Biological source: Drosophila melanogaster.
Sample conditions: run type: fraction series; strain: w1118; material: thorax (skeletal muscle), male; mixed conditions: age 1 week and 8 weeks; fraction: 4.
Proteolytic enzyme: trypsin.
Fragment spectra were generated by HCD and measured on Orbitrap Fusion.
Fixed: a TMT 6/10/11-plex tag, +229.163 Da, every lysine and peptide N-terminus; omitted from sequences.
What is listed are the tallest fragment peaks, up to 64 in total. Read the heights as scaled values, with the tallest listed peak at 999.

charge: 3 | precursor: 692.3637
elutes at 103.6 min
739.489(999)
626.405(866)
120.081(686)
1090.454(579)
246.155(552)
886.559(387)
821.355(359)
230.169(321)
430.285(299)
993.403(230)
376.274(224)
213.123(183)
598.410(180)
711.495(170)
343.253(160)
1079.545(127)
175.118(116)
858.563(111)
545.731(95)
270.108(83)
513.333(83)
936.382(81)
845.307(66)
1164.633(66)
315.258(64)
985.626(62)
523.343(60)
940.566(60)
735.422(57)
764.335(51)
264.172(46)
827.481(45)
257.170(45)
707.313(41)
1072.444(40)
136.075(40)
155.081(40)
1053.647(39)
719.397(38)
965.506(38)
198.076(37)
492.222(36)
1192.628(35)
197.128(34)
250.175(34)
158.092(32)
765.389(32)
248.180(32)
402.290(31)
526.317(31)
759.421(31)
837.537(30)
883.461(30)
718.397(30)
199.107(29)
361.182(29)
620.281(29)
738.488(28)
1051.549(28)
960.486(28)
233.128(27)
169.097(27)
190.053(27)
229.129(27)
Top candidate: LSPVIFVPGDGGSQMDAR
Confidence: high, 99%
Modified residues: only the fixed ones
Calculated monoisotopic mass: 2074.0720 Da
Bond coverage: 16 of 17
Observed mass: 2074.069 Da
Annotated peaks:
b5	739.489
b4	626.405
immonium F	120.081
y11	1090.454
y2	246.155
b6	886.559
y8	821.355
cleaved tag	230.169
b2	430.285
y10	993.403
a4	598.410
a5	711.495
b1	343.253
y1	175.118
a6	858.563
y11 2+	545.731
internal PGD	270.108
y9	936.382
a1	315.258
b7	985.626
y7	764.335
y6	707.313
y11-H2O	1072.444
internal PG	155.081
y4	492.222
internal PV	197.128
y1-NH3	158.092
a2	402.290
y3	361.182
y5	620.281
y2-NH3	229.129